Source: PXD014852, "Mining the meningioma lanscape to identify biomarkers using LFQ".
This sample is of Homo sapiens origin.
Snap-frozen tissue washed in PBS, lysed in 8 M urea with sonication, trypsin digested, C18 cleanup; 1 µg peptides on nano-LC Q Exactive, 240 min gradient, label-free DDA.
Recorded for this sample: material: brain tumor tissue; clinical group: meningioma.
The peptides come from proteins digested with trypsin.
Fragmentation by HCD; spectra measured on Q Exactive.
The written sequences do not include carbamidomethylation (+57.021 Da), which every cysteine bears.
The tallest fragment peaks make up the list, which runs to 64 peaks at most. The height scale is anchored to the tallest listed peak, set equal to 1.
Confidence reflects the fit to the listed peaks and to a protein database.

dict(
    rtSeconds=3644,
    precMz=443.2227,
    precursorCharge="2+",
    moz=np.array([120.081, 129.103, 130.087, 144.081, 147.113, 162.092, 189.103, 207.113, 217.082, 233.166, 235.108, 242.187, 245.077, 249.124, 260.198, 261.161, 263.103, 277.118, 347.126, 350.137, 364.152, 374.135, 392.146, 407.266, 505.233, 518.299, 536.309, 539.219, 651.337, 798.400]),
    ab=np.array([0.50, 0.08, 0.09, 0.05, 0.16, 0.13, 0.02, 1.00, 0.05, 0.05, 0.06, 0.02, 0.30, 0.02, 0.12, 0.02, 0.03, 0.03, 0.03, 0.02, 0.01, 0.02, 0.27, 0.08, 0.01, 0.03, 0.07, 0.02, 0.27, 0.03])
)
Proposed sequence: SFDEFIK (confidence 0.99)
Formula: C42H60N8O13 | Theoretical neutral mass: 884.4280 Da | Precursor mass error: +3.2 ppm | Explained intensity: 93% | Backbone bonds with an ion: 6 of 6 | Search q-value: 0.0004 | Organism: Homo sapiens | Peptide ends: one end was not made by the enzyme | Stretches of unproven order: none
Annotated peaks: 120.081 -> immonium F, 129.103 -> y1-H2O, 130.087 -> y1-NH3, 147.113 -> y1, 207.113 -> a2, 217.082 -> int(DE-CO), 233.166 -> int(FI-CO), 235.108 -> b2, 242.187 -> y2-H2O, 245.077 -> int(DE), 249.124 -> int(EF-CO), 260.198 -> y2, 261.161 -> int(FI), 263.103 -> int(FD), 277.118 -> int(EF), 350.137 -> b3, 374.135 -> int(FDE-H2O), 392.146 -> int(FDE), 407.266 -> y3, 505.233 -> int(DEFI), 518.299 -> y4-H2O, 536.309 -> y4, 539.219 -> int(FDEF), 651.337 -> y5, 798.400 -> y6